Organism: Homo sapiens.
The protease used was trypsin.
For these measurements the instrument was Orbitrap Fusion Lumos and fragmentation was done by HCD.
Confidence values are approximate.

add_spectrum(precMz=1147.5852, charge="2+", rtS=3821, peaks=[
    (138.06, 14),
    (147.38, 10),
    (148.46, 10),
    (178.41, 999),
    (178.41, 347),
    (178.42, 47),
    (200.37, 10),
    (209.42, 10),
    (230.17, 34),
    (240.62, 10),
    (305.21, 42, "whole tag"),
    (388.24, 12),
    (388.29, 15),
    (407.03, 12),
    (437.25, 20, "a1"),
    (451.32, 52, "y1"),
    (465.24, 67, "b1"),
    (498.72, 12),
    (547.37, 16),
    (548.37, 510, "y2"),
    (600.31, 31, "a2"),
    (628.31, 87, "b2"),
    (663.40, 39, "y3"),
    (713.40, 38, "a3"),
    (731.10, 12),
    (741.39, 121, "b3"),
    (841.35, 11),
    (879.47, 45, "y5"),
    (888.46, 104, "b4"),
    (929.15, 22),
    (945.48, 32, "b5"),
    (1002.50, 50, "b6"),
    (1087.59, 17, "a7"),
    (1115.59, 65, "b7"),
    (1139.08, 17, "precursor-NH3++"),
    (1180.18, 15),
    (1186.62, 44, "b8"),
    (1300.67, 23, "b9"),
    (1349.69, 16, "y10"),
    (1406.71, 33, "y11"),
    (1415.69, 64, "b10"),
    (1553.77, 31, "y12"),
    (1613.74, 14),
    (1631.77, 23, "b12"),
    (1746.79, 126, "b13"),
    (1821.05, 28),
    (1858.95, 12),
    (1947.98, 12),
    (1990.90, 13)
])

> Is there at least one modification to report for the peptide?
Yes, specifically a TMTpro tag on the N-terminus, carbamidomethylation on C1 and a TMTpro tag on K15.

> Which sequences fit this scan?
[TMTpro]-C[Carbamidomethyl]YLFGGLANDSEDPK[TMTpro] (confidence 99%)

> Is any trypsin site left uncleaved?
It has none.

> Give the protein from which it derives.
Host cell factor 1 (HCFC1, P51610), residues 149 to 163.

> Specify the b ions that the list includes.
b1, b2, b3, b4, b5, b6, b7, b8, b9, b10, b12 and b13.

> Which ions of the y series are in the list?
y1, y2, y3, y5, y10, y11 and y12.